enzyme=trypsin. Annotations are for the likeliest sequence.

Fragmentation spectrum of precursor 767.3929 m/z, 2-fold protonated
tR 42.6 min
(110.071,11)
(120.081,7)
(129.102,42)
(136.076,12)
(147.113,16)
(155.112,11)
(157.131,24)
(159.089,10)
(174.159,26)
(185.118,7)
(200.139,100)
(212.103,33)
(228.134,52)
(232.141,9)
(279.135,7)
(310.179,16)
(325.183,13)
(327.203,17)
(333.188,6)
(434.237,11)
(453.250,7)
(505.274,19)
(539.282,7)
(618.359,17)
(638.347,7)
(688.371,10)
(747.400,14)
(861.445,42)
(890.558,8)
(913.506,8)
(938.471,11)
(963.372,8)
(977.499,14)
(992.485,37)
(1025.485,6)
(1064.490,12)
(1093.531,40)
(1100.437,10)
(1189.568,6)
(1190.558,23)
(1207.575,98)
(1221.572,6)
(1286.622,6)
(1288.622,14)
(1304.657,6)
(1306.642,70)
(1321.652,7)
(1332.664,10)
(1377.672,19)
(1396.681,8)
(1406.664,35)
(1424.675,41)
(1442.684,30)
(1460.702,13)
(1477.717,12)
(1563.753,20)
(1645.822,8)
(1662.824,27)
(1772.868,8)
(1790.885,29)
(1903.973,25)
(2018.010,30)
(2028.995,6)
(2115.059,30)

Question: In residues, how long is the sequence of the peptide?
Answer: The peptide is 14 residues long.

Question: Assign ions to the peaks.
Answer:
mz,ion
232.14,y2 +GR
333.19,y3 +T
434.24,y4 +T
505.27,y5 +A
618.36,y6 +L
747.40,y7 +E
861.45,y8 +N
992.49,y9 +M
1093.53,y10 +T
1207.58,y11 +N
1306.64,y12 +V
228.13,b2 +NI
327.20,b3 +V
1189.57,y11-H2O
1190.56,y11-NH3
1288.62,y12-H2O
310.18,b3-NH3
200.14,a2

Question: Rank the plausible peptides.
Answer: {"NIVNTMNELATTGR": 0.90}
Looks chimeric with: ALPNLQVWRPADGNEVSAAYK, charge 3, m/z 767.07; its peaks: y1 147.11, y5 539.28, y6 638.35, y12 1221.57, y13 1377.67, y14 1563.75, y15 1662.82, y16 1790.89, y17 1903.97, y18 2018.01, y19 2115.06